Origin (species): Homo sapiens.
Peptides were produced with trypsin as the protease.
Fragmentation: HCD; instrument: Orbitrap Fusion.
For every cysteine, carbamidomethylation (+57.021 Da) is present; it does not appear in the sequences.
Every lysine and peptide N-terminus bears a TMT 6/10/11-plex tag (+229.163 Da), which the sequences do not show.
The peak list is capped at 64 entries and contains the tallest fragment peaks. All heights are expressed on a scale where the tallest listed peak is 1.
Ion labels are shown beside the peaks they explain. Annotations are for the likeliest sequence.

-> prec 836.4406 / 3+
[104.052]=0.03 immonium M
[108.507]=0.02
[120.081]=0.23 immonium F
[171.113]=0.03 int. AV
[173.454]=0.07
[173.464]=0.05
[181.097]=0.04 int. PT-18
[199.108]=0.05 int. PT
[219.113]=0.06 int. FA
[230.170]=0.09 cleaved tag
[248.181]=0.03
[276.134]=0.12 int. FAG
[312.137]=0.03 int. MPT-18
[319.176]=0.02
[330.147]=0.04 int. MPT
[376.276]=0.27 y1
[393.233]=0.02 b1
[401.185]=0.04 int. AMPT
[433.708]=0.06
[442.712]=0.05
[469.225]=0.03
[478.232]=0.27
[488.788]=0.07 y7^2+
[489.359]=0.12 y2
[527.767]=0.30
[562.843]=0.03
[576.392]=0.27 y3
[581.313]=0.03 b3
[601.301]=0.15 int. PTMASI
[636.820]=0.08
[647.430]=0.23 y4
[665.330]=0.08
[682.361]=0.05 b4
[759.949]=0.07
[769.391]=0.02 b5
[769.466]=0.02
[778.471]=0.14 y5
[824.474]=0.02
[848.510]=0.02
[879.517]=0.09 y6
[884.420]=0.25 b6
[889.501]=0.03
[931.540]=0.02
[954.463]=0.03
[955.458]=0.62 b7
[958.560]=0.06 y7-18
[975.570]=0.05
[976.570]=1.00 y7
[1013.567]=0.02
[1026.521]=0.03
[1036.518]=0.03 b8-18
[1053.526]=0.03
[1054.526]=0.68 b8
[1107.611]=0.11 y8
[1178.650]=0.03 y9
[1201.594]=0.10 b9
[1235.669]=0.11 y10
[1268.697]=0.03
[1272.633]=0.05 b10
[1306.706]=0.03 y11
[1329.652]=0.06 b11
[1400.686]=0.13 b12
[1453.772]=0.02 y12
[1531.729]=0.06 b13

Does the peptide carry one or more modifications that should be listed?
Negative.

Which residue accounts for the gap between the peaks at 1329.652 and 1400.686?
Taking the difference yields 71.034, in agreement with alanine (A), residue mass 71.037.

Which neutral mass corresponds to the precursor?
(m/z − 1.00728) × 3 = 2506.300 Da.

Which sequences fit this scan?
YSTTSDAVFAGAMPTMASIK
Probability correct: 0.99

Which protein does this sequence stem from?
Probable C-mannosyltransferase DPY19L2 (DPY19L2, Q6NUT2), residues 629 to 648.